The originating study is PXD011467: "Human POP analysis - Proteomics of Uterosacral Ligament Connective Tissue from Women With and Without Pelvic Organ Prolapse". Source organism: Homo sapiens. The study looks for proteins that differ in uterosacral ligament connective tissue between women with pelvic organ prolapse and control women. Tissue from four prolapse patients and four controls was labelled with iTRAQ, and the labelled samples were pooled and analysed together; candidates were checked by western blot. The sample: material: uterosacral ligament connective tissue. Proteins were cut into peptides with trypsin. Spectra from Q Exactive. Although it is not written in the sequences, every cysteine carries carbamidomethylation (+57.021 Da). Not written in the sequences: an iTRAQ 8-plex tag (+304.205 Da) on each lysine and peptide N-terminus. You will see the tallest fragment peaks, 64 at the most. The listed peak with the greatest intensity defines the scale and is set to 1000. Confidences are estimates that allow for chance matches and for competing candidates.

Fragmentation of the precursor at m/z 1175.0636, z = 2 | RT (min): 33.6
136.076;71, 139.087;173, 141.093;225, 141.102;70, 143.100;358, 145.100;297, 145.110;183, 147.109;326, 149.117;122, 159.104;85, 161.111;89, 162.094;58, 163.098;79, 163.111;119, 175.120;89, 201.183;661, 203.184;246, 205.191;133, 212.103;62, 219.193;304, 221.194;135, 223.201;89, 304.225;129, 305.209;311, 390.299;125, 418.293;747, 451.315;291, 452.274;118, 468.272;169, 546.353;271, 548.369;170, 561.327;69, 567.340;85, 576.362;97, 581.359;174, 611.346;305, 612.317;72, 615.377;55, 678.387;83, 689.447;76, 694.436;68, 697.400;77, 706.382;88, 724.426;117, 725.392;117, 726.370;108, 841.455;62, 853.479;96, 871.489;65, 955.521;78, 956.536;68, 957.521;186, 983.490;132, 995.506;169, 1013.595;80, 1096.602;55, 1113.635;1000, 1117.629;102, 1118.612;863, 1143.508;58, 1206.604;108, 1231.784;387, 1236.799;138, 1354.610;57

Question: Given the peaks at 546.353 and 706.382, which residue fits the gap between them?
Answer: A residue mass of 160.031, that of cysteine (C) with carbamidomethylation, matches the observed gap of 160.029.

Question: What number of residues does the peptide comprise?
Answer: A total of 14 residues.

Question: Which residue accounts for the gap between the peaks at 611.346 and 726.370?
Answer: Taking the difference yields 115.024, in agreement with aspartate (D), residue mass 115.027.

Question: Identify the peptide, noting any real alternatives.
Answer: LQCYNCPNPTADCK (prob. 99%)

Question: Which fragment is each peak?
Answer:
* 136.076 = immonium Y
* 305.209 = intact tag
* 390.299 = a1
* 418.293 = b1
* 451.315 = y1
* 546.353 = b2
* 611.346 = y2
* 678.387 = a3
* 706.382 = b3
* 726.370 = y3
* 983.490 = b5
* 995.506 = y6
* 1143.508 = b6
* 1206.604 = y8
* 1354.610 = b8

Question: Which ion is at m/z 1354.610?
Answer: The peak at m/z 1354.610 is the ion b8, which here means the first 8 residues (LQCYNCPN), charge 1+.